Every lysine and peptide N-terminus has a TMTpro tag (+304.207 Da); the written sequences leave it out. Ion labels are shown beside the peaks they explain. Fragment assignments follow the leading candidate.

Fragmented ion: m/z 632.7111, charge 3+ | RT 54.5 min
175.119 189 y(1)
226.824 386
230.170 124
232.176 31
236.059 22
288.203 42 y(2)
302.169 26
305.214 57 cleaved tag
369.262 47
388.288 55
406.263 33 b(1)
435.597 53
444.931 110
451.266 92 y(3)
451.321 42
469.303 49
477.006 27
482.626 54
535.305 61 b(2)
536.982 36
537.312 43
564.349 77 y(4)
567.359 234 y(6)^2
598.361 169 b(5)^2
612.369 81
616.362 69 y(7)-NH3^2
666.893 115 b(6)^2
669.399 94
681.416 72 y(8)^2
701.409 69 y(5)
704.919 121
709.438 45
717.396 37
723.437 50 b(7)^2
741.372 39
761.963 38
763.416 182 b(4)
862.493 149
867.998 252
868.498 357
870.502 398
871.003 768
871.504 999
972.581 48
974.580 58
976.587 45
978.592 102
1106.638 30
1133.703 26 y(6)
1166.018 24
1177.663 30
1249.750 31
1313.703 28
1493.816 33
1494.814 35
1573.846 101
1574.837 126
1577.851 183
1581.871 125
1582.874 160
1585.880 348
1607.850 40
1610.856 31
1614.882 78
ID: TEIDKHIYLR - confident, 99%
Chemical formula: C74[13C]14H144N18[15N]4O23 | Monoisotopic mass: 1895.1126 Da | Bonds covered: 8 of 9 | Order not fixed by the main ion series: I3-D4

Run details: The protease used was trypsin. The data come from Orbitrap Fusion Lumos.